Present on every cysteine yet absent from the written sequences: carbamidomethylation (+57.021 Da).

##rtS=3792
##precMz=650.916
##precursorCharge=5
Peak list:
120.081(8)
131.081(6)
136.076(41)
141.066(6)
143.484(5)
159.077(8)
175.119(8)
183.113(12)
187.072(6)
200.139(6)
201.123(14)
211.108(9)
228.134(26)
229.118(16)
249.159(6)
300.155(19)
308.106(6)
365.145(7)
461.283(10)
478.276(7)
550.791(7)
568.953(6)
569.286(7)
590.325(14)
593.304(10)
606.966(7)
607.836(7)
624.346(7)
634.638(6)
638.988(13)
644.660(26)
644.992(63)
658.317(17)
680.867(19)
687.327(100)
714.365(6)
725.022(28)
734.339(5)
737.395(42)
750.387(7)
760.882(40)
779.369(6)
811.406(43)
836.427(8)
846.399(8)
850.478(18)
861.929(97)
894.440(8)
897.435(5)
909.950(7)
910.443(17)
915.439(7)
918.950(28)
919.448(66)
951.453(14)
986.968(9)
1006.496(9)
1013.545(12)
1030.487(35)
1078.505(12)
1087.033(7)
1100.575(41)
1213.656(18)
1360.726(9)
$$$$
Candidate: ADLLSDVSNYISADDTAHDLKDANIDW[Trp->Kynurenin]LR
Est. probability: 85%
Also possible: -
Modifications: oxidation to kynurenine on W27
Theoretical neutral mass: 3249.5426 Da
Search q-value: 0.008
Taxon: Caenorhabditis elegans
Precursor neutral mass: 3249.544 Da
Residues the ladder does not order: A1-D2, L4-V7, S8-N9, T16-A17, H18-D19, L20-K21, D22-I25, W27-L28
Labelled peaks: 136.076 -> Y immonium, 159.077 -> a2, 175.119 -> y1, 187.072 -> b2, 300.155 -> b3, 365.145 -> int. SNY, 478.276 -> y3, 593.304 -> y4, 624.346 -> y10(2+), 634.638 -> y16(3+), 658.317 -> y17(3+), 687.327 -> y18(3+), 714.365 -> b7, 725.022 -> y19(3+), 750.387 -> y12(2+), 779.369 -> y20(3+), 836.427 -> y14(2+), 846.399 -> y22(3+), 897.435 -> b9-H2O, 915.439 -> b9, 951.453 -> y16(2+), 986.968 -> y17(2+), 1006.496 -> y8, 1030.487 -> y18(2+), 1078.505 -> b10, 1087.033 -> y19(2+)

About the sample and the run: This one is from Caenorhabditis elegans. Sample conditions: treatment: BS3 cross-linking; dose: 0.5 mM BS3; extract: in-gel trypsin digest of cross-linked bands. Cleavage enzyme: trypsin. Instrument for these spectra: Orbitrap Ascend.